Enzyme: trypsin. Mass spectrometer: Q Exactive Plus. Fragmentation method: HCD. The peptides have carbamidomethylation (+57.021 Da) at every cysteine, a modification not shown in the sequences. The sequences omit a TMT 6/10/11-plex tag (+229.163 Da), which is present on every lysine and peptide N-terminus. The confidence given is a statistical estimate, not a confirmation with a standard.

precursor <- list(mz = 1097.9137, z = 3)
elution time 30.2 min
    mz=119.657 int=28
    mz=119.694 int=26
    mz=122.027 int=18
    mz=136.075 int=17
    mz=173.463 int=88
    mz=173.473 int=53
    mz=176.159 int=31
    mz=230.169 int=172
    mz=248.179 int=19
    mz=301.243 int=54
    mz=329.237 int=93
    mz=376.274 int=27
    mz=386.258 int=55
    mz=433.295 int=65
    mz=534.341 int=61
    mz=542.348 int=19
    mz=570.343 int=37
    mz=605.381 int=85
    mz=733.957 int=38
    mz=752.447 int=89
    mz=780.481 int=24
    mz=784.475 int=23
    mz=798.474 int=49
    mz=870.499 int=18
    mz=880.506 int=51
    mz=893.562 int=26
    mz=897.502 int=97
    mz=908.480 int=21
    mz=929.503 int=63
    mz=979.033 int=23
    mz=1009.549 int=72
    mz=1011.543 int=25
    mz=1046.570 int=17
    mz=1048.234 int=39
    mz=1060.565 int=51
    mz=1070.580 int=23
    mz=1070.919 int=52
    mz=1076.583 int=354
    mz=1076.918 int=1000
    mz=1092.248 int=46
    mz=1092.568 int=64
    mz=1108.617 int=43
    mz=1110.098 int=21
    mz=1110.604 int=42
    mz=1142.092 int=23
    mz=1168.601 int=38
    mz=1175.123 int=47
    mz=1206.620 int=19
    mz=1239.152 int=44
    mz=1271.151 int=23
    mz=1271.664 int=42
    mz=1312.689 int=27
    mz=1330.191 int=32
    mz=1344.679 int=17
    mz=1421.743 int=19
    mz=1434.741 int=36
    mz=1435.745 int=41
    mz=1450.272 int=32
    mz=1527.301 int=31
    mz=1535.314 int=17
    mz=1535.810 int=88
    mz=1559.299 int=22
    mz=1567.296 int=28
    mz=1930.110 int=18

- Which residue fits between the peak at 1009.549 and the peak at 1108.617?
  With a residue mass of 99.068, valine (V) matches the gap of 99.068.

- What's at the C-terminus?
  Lysine, symbol K.

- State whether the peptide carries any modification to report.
  Yes. Modification list: oxidation on M12.

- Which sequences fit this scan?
  1. VGPSPLLSKEEM(ox)DYYVEQFATGK, probability 99%

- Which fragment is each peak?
  376.274: y1; 433.295: y2; 534.341: y3; 605.381: y4; 752.447: y5; 880.506: y6; 1009.549: y7; 1108.617: y8; 1434.741: y10; 329.237: b1; 386.258: b2; 570.343: b4; 780.481: b6; 893.562: b7; 733.957: b10²⁺; 798.474: b11²⁺; 929.503: b13²⁺; 1092.568: b15²⁺; 1142.092: b16²⁺; 1206.620: b17²⁺; 301.243: a1; 542.348: a4; 1076.583: parent-CH4SO³⁺; 1092.248: parent-NH3³⁺; 136.075: Imm-Y; 230.169: whole tag; 1076.918: parent-CH4SO³⁺ M+1; 1435.745: y10 M+1

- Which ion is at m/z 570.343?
  That peak, m/z 570.343, is b4: the first 4 residues (VGPS), charge 1+.